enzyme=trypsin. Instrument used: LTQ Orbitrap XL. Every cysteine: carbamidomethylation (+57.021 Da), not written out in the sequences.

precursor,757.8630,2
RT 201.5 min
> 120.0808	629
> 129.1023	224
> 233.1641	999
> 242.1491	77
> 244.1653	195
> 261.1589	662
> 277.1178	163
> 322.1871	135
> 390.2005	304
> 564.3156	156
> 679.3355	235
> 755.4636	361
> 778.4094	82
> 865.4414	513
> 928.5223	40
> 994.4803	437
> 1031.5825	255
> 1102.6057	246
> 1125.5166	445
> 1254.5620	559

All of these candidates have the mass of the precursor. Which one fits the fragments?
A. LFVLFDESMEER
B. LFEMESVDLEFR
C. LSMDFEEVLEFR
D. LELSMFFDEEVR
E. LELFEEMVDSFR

LFEMESVDLEFR, listed as B. Counting the matched b and y ions gives 2 for A, 10 for B, 2 for C, 0 for D and 1 for E.

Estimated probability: 99%
Peak assignments: imm. F = 120.0808; a_2+ = 233.1641; b_2+ = 261.1589; internal FE = 277.1178; y_2+ = 322.1871; b_3+ = 390.2005; y_4+ = 564.3156; y_5+ = 679.3355; y_6+ = 778.4094; y_7+ = 865.4414; y_8+ = 994.4803; y_9+ = 1125.5166; y_10+ = 1254.5620